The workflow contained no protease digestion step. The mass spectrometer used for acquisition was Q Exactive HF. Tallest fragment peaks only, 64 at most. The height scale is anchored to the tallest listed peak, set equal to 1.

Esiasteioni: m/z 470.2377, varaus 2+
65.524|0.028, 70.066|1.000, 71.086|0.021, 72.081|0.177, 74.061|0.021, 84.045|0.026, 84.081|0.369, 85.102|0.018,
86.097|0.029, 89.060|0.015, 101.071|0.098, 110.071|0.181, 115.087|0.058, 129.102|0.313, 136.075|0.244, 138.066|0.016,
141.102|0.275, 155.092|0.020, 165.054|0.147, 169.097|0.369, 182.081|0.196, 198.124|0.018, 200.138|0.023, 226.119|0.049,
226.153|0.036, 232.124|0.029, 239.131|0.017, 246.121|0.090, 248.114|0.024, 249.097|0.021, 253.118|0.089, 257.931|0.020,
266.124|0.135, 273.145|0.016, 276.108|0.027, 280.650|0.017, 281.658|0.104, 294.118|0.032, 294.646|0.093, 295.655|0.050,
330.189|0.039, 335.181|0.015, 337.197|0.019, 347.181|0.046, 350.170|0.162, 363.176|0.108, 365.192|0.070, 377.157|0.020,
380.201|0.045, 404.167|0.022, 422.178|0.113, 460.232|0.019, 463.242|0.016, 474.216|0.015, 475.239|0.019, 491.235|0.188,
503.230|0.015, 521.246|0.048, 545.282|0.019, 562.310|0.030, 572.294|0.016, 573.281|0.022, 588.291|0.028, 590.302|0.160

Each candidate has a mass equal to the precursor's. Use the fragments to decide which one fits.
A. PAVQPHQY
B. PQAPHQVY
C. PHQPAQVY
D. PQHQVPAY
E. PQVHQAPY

D, PQHQVPAY.

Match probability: 0.99
Peak annotations: 70.066 imm P | 72.081 imm V | 84.045 imm Q-NH3 | 101.071 imm Q | 110.071 imm H | 136.075 imm Y | 141.102 internal-PA-CO | 169.097 internal-PA | 182.081 y1 | 198.124 a2 | 226.119 b2 | 246.121 b4 2+ | 253.118 y2 | 266.124 internal-QH | 295.655 b5 2+ | 335.181 a3 | 350.170 y3 | 363.176 b3 | 365.192 internal-HQV | 463.242 a4 | 491.235 b4 | 562.310 a5 | 572.294 b5-H2O | 573.281 b5-NH3 | 590.302 b5